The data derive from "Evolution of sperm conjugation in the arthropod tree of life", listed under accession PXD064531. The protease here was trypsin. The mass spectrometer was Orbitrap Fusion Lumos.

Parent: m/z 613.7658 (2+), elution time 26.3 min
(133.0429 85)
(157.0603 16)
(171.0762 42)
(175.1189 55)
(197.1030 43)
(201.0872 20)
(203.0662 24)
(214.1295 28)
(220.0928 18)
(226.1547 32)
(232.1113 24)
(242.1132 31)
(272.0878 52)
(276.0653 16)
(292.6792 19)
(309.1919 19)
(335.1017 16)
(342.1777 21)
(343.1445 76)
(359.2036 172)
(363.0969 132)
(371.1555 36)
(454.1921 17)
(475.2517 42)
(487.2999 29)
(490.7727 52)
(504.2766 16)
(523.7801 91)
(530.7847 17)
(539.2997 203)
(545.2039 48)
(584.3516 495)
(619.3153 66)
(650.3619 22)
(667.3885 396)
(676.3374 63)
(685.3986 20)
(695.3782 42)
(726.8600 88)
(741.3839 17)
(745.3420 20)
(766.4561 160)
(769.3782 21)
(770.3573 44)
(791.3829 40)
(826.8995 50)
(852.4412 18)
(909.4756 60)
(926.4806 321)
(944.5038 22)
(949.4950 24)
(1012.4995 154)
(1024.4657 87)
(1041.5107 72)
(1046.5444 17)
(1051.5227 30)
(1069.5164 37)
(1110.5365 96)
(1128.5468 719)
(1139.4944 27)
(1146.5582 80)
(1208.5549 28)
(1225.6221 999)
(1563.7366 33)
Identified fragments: {"y1 +R": 175.1189, "y3 +PS": 359.2036, "y4 +K": 487.2999, "y5 +P": 584.3516, "y5^2": 292.6792, "y8 +C[Carbamidomethyl]VT[Phospho]": 1024.4657, "y9 +D": 1139.4944, "b2 +SD": 203.0662, "b3 +C[Carbamidomethyl]": 363.0969, "y3-NH3": 342.1777, "y6-H3PO4": 667.3885, "y7-H3PO4": 766.4561, "y8-H3PO4": 926.4806, "y9-H3PO4": 1041.5107, "b5-H3PO4": 545.2039, "b7-H3PO4": 770.3573, "a3": 335.1017, "immonium C(cam)": 133.0429}
Top hit: SDC[Carbamidomethyl]VT[Phospho]PKPSR
How sure: high, 99%
Mods: carbamidomethylation on C3 and phosphorylation on T5
Calculated monoisotopic mass: 1225.5162 Da
Mass error: +0.7 ppm
Bond coverage: 7 of 9
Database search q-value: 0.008
Observed mass: 1225.517 Da
Residues whose order the peaks leave open: V4-T5, P8-S9